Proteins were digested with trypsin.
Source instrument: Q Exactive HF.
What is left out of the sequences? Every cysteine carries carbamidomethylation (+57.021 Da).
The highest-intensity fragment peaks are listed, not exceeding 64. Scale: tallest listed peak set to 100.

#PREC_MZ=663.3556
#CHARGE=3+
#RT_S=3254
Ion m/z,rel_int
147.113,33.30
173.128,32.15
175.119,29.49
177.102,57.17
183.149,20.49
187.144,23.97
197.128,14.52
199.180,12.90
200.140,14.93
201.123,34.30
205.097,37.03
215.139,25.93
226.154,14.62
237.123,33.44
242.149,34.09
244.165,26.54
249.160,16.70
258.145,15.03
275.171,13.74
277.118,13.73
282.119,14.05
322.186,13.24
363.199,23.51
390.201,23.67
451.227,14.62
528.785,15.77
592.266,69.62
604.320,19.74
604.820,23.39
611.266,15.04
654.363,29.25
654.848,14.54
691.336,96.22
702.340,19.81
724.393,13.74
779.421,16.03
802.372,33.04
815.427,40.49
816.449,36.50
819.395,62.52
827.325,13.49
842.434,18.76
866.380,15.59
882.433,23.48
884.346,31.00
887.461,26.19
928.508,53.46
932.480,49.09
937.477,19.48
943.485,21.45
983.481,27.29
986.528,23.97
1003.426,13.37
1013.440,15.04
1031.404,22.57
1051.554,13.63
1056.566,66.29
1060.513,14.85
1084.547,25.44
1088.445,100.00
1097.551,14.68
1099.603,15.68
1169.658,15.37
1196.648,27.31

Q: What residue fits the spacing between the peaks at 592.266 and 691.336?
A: Here the gap is 99.070, a match for valine (V) with its residue mass of 99.068.

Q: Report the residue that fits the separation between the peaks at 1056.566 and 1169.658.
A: Measured gap 113.092 versus residue mass 113.084: a match to leucine or isoleucine (L/I).

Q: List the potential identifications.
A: ITSERDILQLQVNDSTR - good

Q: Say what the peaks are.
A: 175.119 (y1), 187.144 (a2), 197.128 (b2-18), 215.139 (b2), 363.199 (y3), 528.785 (b9(2+)), 592.266 (y5), 691.336 (y6), 702.340 (b6), 779.421 (y13(2+)), 802.372 (y7-17), 815.427 (b7), 819.395 (y7), 887.461 (y15(2+)), 928.508 (b8), 932.480 (y8), 1056.566 (b9), 1169.658 (b10)

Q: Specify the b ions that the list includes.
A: b2, b6, b7, b8, b9 and b10.

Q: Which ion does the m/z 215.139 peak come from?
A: Ion: b2. m/z: 215.139. Corresponds to the first 2 residues (IT), charge 1+.